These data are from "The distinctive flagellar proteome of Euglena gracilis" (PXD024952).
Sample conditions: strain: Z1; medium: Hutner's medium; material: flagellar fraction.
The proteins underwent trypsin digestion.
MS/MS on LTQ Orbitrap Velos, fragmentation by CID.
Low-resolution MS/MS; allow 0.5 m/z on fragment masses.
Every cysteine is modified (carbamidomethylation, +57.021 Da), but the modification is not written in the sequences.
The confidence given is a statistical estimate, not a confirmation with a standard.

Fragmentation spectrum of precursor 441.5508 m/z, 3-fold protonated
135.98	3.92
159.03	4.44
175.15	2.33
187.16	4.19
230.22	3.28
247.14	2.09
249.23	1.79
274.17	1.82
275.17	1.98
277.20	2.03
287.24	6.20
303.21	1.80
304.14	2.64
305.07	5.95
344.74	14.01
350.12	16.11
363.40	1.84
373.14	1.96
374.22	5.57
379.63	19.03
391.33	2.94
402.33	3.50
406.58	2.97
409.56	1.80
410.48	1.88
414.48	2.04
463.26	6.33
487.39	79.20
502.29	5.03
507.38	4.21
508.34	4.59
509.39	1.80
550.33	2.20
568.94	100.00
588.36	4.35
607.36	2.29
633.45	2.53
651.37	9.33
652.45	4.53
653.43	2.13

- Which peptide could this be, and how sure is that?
  1. DAYIGDDAQAKR, secure

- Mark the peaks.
  568.94,y10++
487.39,y9++
379.63,y10+++
350.12,b3+
344.74,y6++
463.26,b4+
374.22,y3+
159.03,a2+
187.16,b2+
175.15,y1+
303.21,y2+